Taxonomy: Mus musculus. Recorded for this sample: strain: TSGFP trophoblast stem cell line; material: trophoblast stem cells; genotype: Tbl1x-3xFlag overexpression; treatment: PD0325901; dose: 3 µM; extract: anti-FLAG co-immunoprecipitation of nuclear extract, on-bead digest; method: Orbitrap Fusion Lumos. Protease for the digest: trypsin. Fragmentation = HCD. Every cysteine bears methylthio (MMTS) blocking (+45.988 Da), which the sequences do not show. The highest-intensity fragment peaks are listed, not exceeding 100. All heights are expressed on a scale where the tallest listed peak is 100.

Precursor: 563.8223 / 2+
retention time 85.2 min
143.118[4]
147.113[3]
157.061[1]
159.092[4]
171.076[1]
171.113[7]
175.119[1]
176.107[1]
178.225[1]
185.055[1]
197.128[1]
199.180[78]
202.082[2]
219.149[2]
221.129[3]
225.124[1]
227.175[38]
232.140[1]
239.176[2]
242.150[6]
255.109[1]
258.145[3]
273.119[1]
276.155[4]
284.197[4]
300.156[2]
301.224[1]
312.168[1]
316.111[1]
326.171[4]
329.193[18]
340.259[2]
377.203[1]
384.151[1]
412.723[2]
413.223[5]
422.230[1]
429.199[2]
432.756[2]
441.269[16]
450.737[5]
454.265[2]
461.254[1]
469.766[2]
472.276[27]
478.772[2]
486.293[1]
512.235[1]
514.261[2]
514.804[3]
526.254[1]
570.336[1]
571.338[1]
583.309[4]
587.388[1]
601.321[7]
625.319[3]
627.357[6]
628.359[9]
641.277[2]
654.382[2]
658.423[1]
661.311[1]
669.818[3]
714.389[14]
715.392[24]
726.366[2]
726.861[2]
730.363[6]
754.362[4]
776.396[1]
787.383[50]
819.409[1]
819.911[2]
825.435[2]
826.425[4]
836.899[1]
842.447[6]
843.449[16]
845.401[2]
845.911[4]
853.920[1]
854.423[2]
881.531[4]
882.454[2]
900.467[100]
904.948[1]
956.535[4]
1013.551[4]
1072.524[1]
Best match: LILGEEPVEK
Reliability: 0.99
Formula: C51H87N11O17 | Mass error: +1.7 ppm | Intensity explained: 62% | Bonds covered: 8 of 9 | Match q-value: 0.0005 | Protein match: MORC family CW-type zinc finger protein 4 (Morc4, Q8BMD7) | Residues: 561-570 | Order not fixed by the main ion series: P7-V8
Fragment ions:
int. LG-CO 143.118
y1 147.113
int. LG 171.113
int. PV 197.128
a2 199.180
b2 227.175
y2-H2O 258.145
y2 276.155
int. ILG 284.197
int. LGE 300.156
int. GEE 316.111
int. EPV 326.171
b3 340.259
int. LGEE 429.199
y8(2+) 450.737
y4-H2O 454.265
y4 472.276
y5-H2O 583.309
y5 601.321
y6 730.363
y7 787.383
y8-H2O 882.454
y8 900.467
y9 1013.551